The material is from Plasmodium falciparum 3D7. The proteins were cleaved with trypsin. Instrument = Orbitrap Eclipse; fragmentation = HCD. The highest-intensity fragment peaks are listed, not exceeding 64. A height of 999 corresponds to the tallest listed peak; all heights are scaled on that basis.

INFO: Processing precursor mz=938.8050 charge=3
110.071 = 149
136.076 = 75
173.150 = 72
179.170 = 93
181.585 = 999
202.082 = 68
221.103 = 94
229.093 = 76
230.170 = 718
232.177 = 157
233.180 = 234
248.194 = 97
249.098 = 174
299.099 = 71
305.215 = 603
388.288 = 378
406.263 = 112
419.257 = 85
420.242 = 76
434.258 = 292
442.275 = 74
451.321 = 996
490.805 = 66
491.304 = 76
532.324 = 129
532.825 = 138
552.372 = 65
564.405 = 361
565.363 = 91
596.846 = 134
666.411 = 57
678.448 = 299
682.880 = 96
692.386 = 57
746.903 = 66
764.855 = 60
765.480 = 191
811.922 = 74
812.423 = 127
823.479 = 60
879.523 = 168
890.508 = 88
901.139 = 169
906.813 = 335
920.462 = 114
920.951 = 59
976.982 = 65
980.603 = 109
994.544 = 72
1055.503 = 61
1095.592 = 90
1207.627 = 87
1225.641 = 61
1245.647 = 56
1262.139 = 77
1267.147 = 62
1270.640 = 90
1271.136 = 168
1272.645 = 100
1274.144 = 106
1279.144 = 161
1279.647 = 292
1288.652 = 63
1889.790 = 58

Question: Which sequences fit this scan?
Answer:
#1 [TMTpro]-EK[TMTpro]NT[Phospho]EGNEETDNSNLK[TMTpro] - high

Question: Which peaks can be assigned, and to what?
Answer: 451.321 y1 | 564.405 y2 | 678.448 y3 | 765.480 y4 | 879.523 y5 | 994.544 y6 | 1095.592 y7 | 434.258 b1 | 980.603 b3 | 490.805 b3^2 | 532.324 b4-98^2 | 1272.645 b5-18 | 596.846 b5-98^2 | 746.903 b8-98^2 | 406.263 a1 | 305.215 cleaved tag | 491.304 b3^2+i | 532.825 b4-98^2+i

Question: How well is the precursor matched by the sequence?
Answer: Theoretical m/z 938.8040; mass error +1.1 ppm.

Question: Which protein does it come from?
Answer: Transcription elongation factor SPT6, putative (PF3D7_1406200, Q8IM32), residues 13 to 28.

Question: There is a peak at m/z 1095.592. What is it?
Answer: The ion y7 accounts for m/z 1095.592: the last 7 residues (TDNSNLK), charge 1+.